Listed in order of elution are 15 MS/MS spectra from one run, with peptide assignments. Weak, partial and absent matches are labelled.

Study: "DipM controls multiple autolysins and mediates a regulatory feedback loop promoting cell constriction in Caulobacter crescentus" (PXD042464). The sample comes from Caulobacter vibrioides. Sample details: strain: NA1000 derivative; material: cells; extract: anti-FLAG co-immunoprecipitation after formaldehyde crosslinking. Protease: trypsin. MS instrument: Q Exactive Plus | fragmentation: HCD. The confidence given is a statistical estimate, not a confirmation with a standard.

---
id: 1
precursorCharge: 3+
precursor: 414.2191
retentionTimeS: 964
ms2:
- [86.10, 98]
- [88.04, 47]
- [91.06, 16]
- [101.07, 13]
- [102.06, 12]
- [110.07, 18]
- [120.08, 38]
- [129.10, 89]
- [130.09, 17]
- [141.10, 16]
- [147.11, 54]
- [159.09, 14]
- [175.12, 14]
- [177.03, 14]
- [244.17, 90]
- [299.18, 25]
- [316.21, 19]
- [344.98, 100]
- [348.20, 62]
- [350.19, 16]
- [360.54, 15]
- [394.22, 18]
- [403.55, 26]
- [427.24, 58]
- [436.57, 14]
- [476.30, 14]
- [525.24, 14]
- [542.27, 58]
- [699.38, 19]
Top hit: RAAQDPAWTPK
Confidence: confident, 99%
Theoretical neutral mass: 1239.6360 Da | Matched intensity: 51% | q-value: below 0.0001 | Organism: Caulobacter vibrioides
Annotation: imm(D) 88.04, imm(Q) 101.07, y1-H2O 129.10, y1-NH3 130.09, y1 147.11, imm(W) 159.09, y2 244.17, b3 299.18, y6 2+ 350.19, b4 427.24, b5-NH3 525.24, b5 542.27, y6 699.38

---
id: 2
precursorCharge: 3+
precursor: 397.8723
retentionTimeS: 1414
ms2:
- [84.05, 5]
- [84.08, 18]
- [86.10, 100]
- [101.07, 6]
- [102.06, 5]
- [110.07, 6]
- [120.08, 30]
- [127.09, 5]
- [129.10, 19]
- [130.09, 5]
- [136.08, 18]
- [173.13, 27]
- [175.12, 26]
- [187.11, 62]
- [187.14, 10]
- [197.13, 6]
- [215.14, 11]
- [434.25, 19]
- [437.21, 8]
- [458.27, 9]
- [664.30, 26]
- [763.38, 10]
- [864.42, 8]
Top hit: DVITVDDMRK
Confidence: fairly confident, 90%
Theoretical neutral mass: 1190.5965 Da | Matched intensity: 67% | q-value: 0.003 | Organism: Caulobacter vibrioides
Annotation: imm(K-NH3) 84.08, imm(L/I) 86.10, y1-H2O 129.10, y1-NH3 130.09, a2 187.11, int IT-CO 187.14, int IT-H2O 197.13, int IT 215.14, y3 434.25, y5 664.30, y6 763.38, y7 864.42

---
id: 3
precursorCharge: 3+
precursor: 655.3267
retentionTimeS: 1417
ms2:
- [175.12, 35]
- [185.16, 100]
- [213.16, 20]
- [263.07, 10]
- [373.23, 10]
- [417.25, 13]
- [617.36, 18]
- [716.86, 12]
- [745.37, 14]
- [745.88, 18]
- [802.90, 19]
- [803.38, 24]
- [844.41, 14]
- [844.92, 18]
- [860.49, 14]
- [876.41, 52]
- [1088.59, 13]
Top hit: LVM(+15.99)DGENTEVDKTVIER
Confidence: confident, 99%
Theoretical neutral mass: 1962.9568 Da | Matched intensity: 85% | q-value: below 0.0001 | Organism: Caulobacter vibrioides
Annotation: y1 175.12, a2 185.16, b2 213.16, int M(+15.99)D 263.07, y6 2+ 373.23, y3 417.25, y5 617.36, y12 2+ 716.86, y13 2+ 745.37, y14 2+ 802.90, y15-CH4SO 2+ 844.41, y7 860.49, y15 2+ 876.41, y9 1088.59

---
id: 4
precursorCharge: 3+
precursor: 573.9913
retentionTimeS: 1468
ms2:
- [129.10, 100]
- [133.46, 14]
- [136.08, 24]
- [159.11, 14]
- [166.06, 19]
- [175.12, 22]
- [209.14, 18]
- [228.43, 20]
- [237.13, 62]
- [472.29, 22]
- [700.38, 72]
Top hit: VHVVTADAVKPMPVTR
Confidence: fairly confident, 90%
Theoretical neutral mass: 1718.9502 Da | Matched intensity: 51% | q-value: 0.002 | Organism: Caulobacter vibrioides
Annotation: y1 175.12, a2 209.14, b2 237.13, y4 472.29, y6 700.38

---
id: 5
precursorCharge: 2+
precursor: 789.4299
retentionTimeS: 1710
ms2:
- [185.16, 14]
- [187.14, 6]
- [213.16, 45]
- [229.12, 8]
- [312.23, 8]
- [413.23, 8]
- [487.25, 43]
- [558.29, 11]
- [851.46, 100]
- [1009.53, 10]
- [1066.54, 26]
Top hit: VIVEAGSAPPVAPEGGK
Confidence: fairly confident, 90%
Theoretical neutral mass: 1576.8461 Da | Matched intensity: 95% | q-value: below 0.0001 | Organism: Caulobacter vibrioides
Annotation: a2 185.16, b2 213.16, int VE 229.12, b3 312.23, y5 487.25, y6 558.29, y9 851.46, y11 1009.53, y12 1066.54

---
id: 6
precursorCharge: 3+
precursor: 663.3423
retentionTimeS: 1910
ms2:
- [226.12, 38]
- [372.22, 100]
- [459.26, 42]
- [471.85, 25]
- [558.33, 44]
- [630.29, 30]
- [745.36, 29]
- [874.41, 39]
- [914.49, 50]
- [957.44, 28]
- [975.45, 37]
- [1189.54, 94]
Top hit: RLMESAGETVDLQVSPQK
Confidence: fairly confident, 90%
Theoretical neutral mass: 1987.0044 Da | Matched intensity: 90% | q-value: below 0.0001 | Organism: Caulobacter vibrioides
Annotation: int PQ 226.12, y3 372.22, y4 459.26, y5 558.33, b7 745.36, b8 874.41, y8 914.49, b9-H2O 957.44, b9 975.45, b11 1189.54

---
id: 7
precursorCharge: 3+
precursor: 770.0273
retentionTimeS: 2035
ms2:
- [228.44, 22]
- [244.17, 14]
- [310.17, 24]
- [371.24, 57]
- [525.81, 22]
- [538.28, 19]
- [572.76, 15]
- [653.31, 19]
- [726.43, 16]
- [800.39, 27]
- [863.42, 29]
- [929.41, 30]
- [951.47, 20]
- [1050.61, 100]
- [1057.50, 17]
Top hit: KLSGM(+15.99)TGTASTEAQEFDDIYK
Confidence: fairly confident, 90%
Theoretical neutral mass: 2307.0577 Da | Matched intensity: 38% | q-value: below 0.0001 | Organism: Caulobacter vibrioides
Annotation: y2 310.17, y4 538.28, y5 653.31, y6 800.39, b9 863.42, y7 929.41, y8 1057.50

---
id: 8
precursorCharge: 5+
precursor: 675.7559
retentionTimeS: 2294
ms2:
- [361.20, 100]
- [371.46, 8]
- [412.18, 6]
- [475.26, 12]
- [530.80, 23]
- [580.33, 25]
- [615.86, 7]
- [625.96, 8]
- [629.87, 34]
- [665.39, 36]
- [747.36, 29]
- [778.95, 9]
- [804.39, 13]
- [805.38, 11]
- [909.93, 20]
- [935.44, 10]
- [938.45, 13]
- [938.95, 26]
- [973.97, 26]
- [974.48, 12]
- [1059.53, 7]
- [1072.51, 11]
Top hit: KVGVKHPDQAVVAVAGPIDHGQVHMTNLDWR
Confidence: fairly confident, 90%
Theoretical neutral mass: 3373.7466 Da | Matched intensity: 87% | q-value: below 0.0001 | Organism: Caulobacter vibrioides
Annotation: y2 361.20, int PDQA 412.18, b10 2+ 530.80, b11 2+ 580.33, y16 3+ 625.96, b12 2+ 629.87, b13 2+ 665.39, y12 2+ 747.36, b16 2+ 778.95, y6 804.39, y15 2+ 909.93, y7 935.44, y16 2+ 938.45, y16 2+ isotope 938.95, y17 2+ 973.97, y8 1072.51

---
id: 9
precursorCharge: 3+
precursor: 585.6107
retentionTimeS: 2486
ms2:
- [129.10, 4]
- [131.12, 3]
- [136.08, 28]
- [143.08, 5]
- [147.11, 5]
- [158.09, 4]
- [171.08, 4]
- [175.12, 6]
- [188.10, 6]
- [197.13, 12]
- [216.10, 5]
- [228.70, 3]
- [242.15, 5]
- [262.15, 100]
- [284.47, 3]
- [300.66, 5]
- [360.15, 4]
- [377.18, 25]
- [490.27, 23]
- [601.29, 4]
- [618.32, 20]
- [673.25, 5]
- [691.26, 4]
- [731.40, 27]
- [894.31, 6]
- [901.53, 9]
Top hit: MIFEDQMAALEVDSR
Confidence: tentative, 60%
Also possible: other, tentative, 40%
Annotation: int AA 143.08, y1-NH3 158.09, y1 175.12, y2 262.15, y3-NH3 360.15, y3 377.18

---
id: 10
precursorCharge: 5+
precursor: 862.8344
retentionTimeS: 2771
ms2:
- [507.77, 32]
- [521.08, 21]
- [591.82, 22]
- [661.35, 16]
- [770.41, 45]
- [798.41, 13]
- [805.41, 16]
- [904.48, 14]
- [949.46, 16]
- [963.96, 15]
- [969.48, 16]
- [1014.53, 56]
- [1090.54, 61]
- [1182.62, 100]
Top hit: AIAKEYEVADIDSETGDPIKRPATSADHFPAPFPNEIAAR
Confidence: tentative, 60%
Also possible: other, tentative, 40%
Annotation: y9 2+ 507.77, y11 2+ 591.82, y7 770.41, b7 805.41, b8 904.48, y9 1014.53, b10 1090.54, y11 1182.62

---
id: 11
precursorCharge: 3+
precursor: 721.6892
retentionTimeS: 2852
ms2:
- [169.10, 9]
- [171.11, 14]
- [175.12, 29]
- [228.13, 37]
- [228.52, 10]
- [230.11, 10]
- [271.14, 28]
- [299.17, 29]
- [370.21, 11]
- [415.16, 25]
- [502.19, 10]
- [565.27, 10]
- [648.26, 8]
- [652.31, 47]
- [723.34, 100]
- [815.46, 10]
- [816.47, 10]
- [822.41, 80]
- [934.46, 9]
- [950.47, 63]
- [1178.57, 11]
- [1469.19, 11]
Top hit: GAVAATQSPAMDIQVASNFER
Confidence: confident, 99%
Theoretical neutral mass: 2162.0426 Da | Matched intensity: 83% | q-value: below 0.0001 | Organism: Caulobacter vibrioides
Annotation: int PA 169.10, int AV 171.11, y1 175.12, b3 228.13, int TQ 230.11, b4 299.17, b5 370.21, int PAMD 415.16, y4 565.27, y5 652.31, y6 723.34, y7 822.41, y8 950.47, y10 1178.57

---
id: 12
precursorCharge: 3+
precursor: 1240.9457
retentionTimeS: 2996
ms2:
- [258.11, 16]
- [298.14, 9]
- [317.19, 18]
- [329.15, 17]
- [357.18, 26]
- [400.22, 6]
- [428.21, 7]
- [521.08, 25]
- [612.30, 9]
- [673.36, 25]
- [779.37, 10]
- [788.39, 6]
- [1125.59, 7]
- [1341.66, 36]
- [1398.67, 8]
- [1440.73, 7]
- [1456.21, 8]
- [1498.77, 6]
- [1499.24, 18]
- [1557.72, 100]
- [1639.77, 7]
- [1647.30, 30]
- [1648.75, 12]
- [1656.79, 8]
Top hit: VAADAPAESLNPSNTNDVVAKVPMGGQAEVDAAVDAAR
Confidence: fairly confident, 90%
Theoretical neutral mass: 3719.8061 Da | Matched intensity: 80% | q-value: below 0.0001 | Organism: Caulobacter vibrioides
Annotation: int AAD 258.11, int PAE 298.14, y3 317.19, int NDV 329.15, b4 357.18, a5 400.22, b5 428.21, int PAESLN 612.30, y7 673.36, y16 2+ 779.37, y8 788.39, y27 2+ 1341.66, y28 2+ 1398.67, y16 1557.72, y17-NH3 1639.77, y33 2+ 1647.30, y17 1656.79

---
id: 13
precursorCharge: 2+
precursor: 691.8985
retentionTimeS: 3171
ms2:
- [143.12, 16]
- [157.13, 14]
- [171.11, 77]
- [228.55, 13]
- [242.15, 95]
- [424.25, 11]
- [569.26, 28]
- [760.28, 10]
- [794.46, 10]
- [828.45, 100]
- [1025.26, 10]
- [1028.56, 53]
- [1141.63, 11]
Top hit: VAAISLPENLDLK
Confidence: fairly confident, 90%
Theoretical neutral mass: 1381.7817 Da | Matched intensity: 87% | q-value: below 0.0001 | Organism: Caulobacter vibrioides
Annotation: a2 143.12, b2 171.11, b3 242.15, b5-H2O 424.25, int PENLD 569.26, y7 828.45, y9 1028.56, y10 1141.63

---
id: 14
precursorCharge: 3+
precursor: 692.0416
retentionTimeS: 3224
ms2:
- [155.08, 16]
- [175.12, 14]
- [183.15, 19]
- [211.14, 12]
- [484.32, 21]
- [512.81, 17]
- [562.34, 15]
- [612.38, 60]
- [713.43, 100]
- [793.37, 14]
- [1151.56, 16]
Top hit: IDGGEHLAMVAGPLTGAPLVR
Confidence: fairly confident, 90%
Theoretical neutral mass: 2073.1041 Da | Matched intensity: 90% | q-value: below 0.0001 | Organism: Caulobacter vibrioides
Annotation: int GP 155.08, y1 175.12, int PL-CO 183.15, int PL 211.14, y4 484.32, y6 612.38, y7 713.43, b8 793.37, b12 1151.56

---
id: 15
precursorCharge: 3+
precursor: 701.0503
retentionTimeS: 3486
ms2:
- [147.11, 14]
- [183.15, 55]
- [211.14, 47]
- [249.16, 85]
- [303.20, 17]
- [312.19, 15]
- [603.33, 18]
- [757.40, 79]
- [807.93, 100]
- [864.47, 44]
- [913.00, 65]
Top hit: YLPLTPEDRVEMLGAIGVK
Confidence: fairly confident, 90%
Theoretical neutral mass: 2100.1289 Da | Matched intensity: 97% | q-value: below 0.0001 | Organism: Caulobacter vibrioides
Annotation: y1 147.11, int LP-CO 183.15, int LP 211.14, a2 249.16, y3 303.20, int PLT 312.19, y14 2+ 757.40, y15 2+ 807.93, y16 2+ 864.47, y17 2+ 913.00